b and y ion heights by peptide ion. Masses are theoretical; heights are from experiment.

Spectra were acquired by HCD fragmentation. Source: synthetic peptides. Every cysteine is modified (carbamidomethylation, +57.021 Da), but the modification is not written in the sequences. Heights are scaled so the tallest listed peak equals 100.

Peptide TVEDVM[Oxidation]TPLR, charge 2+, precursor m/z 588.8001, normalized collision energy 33
m/z = 175.12; i = 19.9; id = y1
m/z = 201.12; i = 2.7; id = b2
m/z = 288.20; i = 1.1; id = y2
m/z = 330.17; i = 1.2; id = b3
m/z = 366.71; i = 1.2; id = y6++
m/z = 385.26; i = 22.4; id = y3
m/z = 732.41; i = 100.0; id = y6

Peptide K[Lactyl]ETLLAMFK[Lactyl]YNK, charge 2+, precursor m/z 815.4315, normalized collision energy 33
m/z = 147.11; i = 45.7; id = y1
m/z = 261.16; i = 54.8; id = y2
m/z = 330.17; i = 54.3; id = b2
m/z = 424.22; i = 48.1; id = y3
m/z = 431.21; i = 100.0; id = b3
m/z = 624.34; i = 55.7; id = y4
m/z = 771.40; i = 36.7; id = y5
m/z = 902.44; i = 45.6; id = y6
m/z = 973.48; i = 80.7; id = y7
m/z = 1086.57; i = 63.7; id = y8
m/z = 1300.70; i = 44.5; id = y10

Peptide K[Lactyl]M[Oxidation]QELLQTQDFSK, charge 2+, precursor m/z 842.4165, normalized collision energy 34
m/z = 147.11; i = 24.7; id = y1
m/z = 234.14; i = 56.2; id = y2
m/z = 348.16; i = 85.3; id = b2
m/z = 381.21; i = 46.6; id = y3
m/z = 476.22; i = 31.0; id = b3
m/z = 496.24; i = 37.4; id = y4
m/z = 605.26; i = 53.7; id = b4
m/z = 624.30; i = 26.6; id = y5
m/z = 718.34; i = 22.6; id = b5
m/z = 725.35; i = 100.0; id = y6
m/z = 831.43; i = 9.6; id = b6
m/z = 853.41; i = 46.6; id = y7
m/z = 966.49; i = 90.0; id = y8
m/z = 1079.57; i = 65.4; id = y9
m/z = 1208.62; i = 41.9; id = y10
m/z = 1336.67; i = 57.4; id = y11

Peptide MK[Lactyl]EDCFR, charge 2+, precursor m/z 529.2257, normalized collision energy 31
m/z = 175.12; i = 70.8; id = y1
m/z = 322.19; i = 16.3; id = y2
m/z = 332.16; i = 100.0; id = b2
m/z = 461.21; i = 11.7; id = b3
m/z = 463.71; i = 0.6; id = y6++
m/z = 576.23; i = 3.0; id = b4

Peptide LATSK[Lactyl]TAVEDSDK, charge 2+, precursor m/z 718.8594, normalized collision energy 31
m/z = 147.11; i = 21.1; id = y1
m/z = 185.13; i = 54.9; id = b2
m/z = 262.14; i = 9.4; id = y2
m/z = 286.18; i = 11.8; id = b3
m/z = 349.17; i = 23.7; id = y3
m/z = 373.21; i = 10.7; id = b4
m/z = 382.18; i = 0.3; id = y7++
m/z = 464.20; i = 24.6; id = y4
m/z = 487.26; i = 0.4; id = b9++
m/z = 532.76; i = 16.6; id = y9++
m/z = 544.78; i = 0.6; id = b10++
m/z = 573.32; i = 2.2; id = b5
m/z = 576.27; i = 4.8; id = y10++
m/z = 593.24; i = 30.7; id = y5
m/z = 626.80; i = 10.6; id = y11++
m/z = 662.32; i = 1.4; id = y12++
m/z = 692.31; i = 19.3; id = y6
m/z = 745.41; i = 1.1; id = b7
m/z = 763.35; i = 54.2; id = y7
m/z = 844.48; i = 0.2; id = b8
m/z = 864.39; i = 100.0; id = y8
m/z = 1064.51; i = 27.6; id = y9
m/z = 1151.54; i = 34.9; id = y10
m/z = 1252.59; i = 20.2; id = y11
m/z = 1290.61; i = 1.3; id = b12
m/z = 1323.63; i = 7.1; id = y12

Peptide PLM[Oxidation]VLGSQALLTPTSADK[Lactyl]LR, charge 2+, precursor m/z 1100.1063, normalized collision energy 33
m/z = 175.12; i = 61.7; id = y1
m/z = 211.14; i = 28.1; id = b2
m/z = 288.20; i = 50.5; id = y2
m/z = 358.18; i = 100.0; id = b3
m/z = 457.25; i = 50.9; id = b4
m/z = 488.32; i = 40.9; id = y3
m/z = 570.33; i = 17.0; id = b5
m/z = 627.35; i = 7.2; id = b6
m/z = 913.48; i = 7.1; id = b9
m/z = 959.52; i = 77.0; id = y8
m/z = 1060.56; i = 46.6; id = y9
m/z = 1173.65; i = 42.9; id = y10
m/z = 1286.73; i = 39.2; id = y11
m/z = 1357.77; i = 54.2; id = y12
m/z = 1485.83; i = 16.6; id = y13
m/z = 1572.86; i = 23.4; id = y14
m/z = 1629.88; i = 57.3; id = y15
m/z = 1742.96; i = 22.5; id = y16

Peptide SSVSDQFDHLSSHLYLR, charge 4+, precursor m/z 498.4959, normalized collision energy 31
m/z = 288.20; i = 24.0; id = y2
m/z = 351.21; i = 12.3; id = y5++
m/z = 375.88; i = 2.6; id = y9+++
m/z = 394.72; i = 6.0; id = y6++
m/z = 451.27; i = 26.3; id = y3
m/z = 463.24; i = 10.7; id = y11+++
m/z = 494.78; i = 5.6; id = y8++
m/z = 505.93; i = 4.0; id = y12+++
m/z = 544.27; i = 38.1; id = y13+++
m/z = 563.31; i = 21.3; id = y9++
m/z = 564.35; i = 28.2; id = y4
m/z = 573.28; i = 100.0; id = y14+++
m/z = 606.29; i = 18.4; id = b16+++
m/z = 606.30; i = 18.4; id = y15+++
m/z = 620.83; i = 8.2; id = y10++
m/z = 694.36; i = 57.8; id = y11++
m/z = 701.41; i = 0.9; id = y5
m/z = 714.31; i = 0.6; id = b13++
m/z = 758.39; i = 22.8; id = y12++
m/z = 788.44; i = 3.1; id = y6
m/z = 815.90; i = 28.2; id = y13++
m/z = 859.42; i = 27.5; id = y14++
m/z = 875.47; i = 20.5; id = y7
m/z = 908.95; i = 1.7; id = y15++
m/z = 988.56; i = 4.1; id = y8
m/z = 1125.62; i = 6.6; id = y9

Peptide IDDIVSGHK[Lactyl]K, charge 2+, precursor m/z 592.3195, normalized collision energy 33
m/z = 147.11; i = 4.4; id = y1
m/z = 229.12; i = 26.7; id = b2
m/z = 314.67; i = 0.8; id = y5++
m/z = 344.15; i = 100.0; id = b3
m/z = 347.23; i = 22.2; id = y2
m/z = 364.21; i = 4.1; id = y6++
m/z = 420.75; i = 4.2; id = y7++
m/z = 457.23; i = 11.3; id = b4
m/z = 478.26; i = 8.7; id = y8++
m/z = 484.29; i = 13.1; id = y3
m/z = 535.78; i = 12.9; id = y9++
m/z = 541.31; i = 20.4; id = y4
m/z = 556.30; i = 1.6; id = b5
m/z = 628.34; i = 84.5; id = y5
m/z = 727.41; i = 91.4; id = y6
m/z = 837.41; i = 1.6; id = b8
m/z = 840.49; i = 19.3; id = y7
m/z = 955.52; i = 38.6; id = y8
m/z = 1037.53; i = 1.8; id = b9
m/z = 1070.55; i = 43.1; id = y9

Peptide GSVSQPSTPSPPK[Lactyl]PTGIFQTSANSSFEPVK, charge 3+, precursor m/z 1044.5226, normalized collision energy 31
m/z = 147.11; i = 17.4; id = y1
m/z = 244.13; i = 17.0; id = b3
m/z = 246.18; i = 4.8; id = y2
m/z = 310.18; i = 0.5; id = y5++
m/z = 331.16; i = 20.4; id = b4
m/z = 343.23; i = 53.9; id = y3
m/z = 459.22; i = 29.4; id = b5
m/z = 472.28; i = 15.0; id = y4
m/z = 556.27; i = 6.5; id = b6
m/z = 619.34; i = 11.9; id = y5
m/z = 643.30; i = 14.1; id = b7
m/z = 706.38; i = 8.9; id = y6
m/z = 744.35; i = 24.0; id = b8
m/z = 793.41; i = 9.9; id = y7
m/z = 806.40; i = 8.0; id = y15++
m/z = 905.45; i = 36.1; id = y17++
m/z = 907.45; i = 15.7; id = y8
m/z = 919.47; i = 11.4; id = b18++
m/z = 928.44; i = 17.4; id = b10
m/z = 978.49; i = 28.3; id = y9
m/z = 1005.51; i = 6.4; id = y18++
m/z = 1054.04; i = 5.8; id = y19++
m/z = 1065.52; i = 40.1; id = y10
m/z = 1102.57; i = 100.0; id = y20++
m/z = 1146.08; i = 3.6; id = y21++
m/z = 1166.57; i = 41.3; id = y11
m/z = 1194.61; i = 21.5; id = y22++
m/z = 1213.60; i = 0.9; id = b24++
m/z = 1245.13; i = 0.3; id = y23++
m/z = 1288.65; i = 3.1; id = y24++
m/z = 1294.63; i = 22.0; id = y12
m/z = 1322.66; i = 21.0; id = b13
m/z = 1330.65; i = 2.0; id = b26++
m/z = 1337.17; i = 14.6; id = y25++
m/z = 1441.70; i = 31.6; id = y13
m/z = 1443.69; i = 5.6; id = b28++
m/z = 1444.72; i = 1.1; id = y27++
m/z = 1520.76; i = 0.5; id = b15
m/z = 1537.77; i = 0.9; id = y29++
m/z = 1554.78; i = 1.9; id = y14
m/z = 1577.78; i = 2.5; id = b16
m/z = 1611.80; i = 1.3; id = y15
m/z = 1690.86; i = 2.3; id = b17
m/z = 1809.90; i = 5.5; id = y17

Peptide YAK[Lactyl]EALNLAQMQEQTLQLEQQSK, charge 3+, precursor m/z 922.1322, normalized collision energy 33
m/z = 147.11; i = 58.0; id = y1
m/z = 181.61; i = 100.0; id = y3++
m/z = 234.14; i = 16.0; id = y2
m/z = 362.20; i = 18.7; id = y3
m/z = 435.22; i = 52.7; id = b3
m/z = 490.26; i = 17.0; id = y4
m/z = 619.30; i = 45.7; id = y5
m/z = 635.30; i = 30.7; id = b5
m/z = 732.39; i = 55.8; id = y6
m/z = 748.39; i = 24.4; id = b6
m/z = 860.45; i = 62.1; id = y7
m/z = 862.43; i = 52.2; id = b7
m/z = 973.53; i = 36.0; id = y8
m/z = 975.51; i = 21.4; id = b8
m/z = 1074.58; i = 37.1; id = y9
m/z = 1202.64; i = 24.4; id = y10
m/z = 1331.68; i = 33.6; id = y11

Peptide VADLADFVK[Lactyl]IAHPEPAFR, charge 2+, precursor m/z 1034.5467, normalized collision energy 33
m/z = 171.11; i = 8.6; id = b2
m/z = 175.12; i = 43.3; id = y1
m/z = 286.14; i = 43.5; id = b3
m/z = 399.22; i = 14.9; id = b4
m/z = 470.26; i = 7.3; id = b5
m/z = 490.28; i = 42.0; id = y4
m/z = 585.29; i = 9.5; id = b6
m/z = 619.32; i = 10.2; id = y5
m/z = 619.34; i = 10.2; id = y10++
m/z = 668.87; i = 6.4; id = y11++
m/z = 716.37; i = 100.0; id = y6
m/z = 732.36; i = 18.0; id = b7
m/z = 742.41; i = 11.6; id = y12++
m/z = 831.42; i = 8.8; id = b8
m/z = 835.44; i = 6.1; id = y14++
m/z = 853.43; i = 66.4; id = y7
m/z = 891.98; i = 7.2; id = y15++
m/z = 924.47; i = 70.3; id = y8
m/z = 949.49; i = 6.1; id = y16++
m/z = 1031.54; i = 6.9; id = b9
m/z = 1037.55; i = 46.3; id = y9
m/z = 1144.62; i = 6.4; id = b10
m/z = 1237.67; i = 66.8; id = y10
m/z = 1336.74; i = 35.4; id = y11
m/z = 1352.72; i = 10.9; id = b12
m/z = 1483.81; i = 22.5; id = y12
m/z = 1578.82; i = 6.5; id = b14
m/z = 1598.83; i = 27.2; id = y13
m/z = 1669.87; i = 20.6; id = y14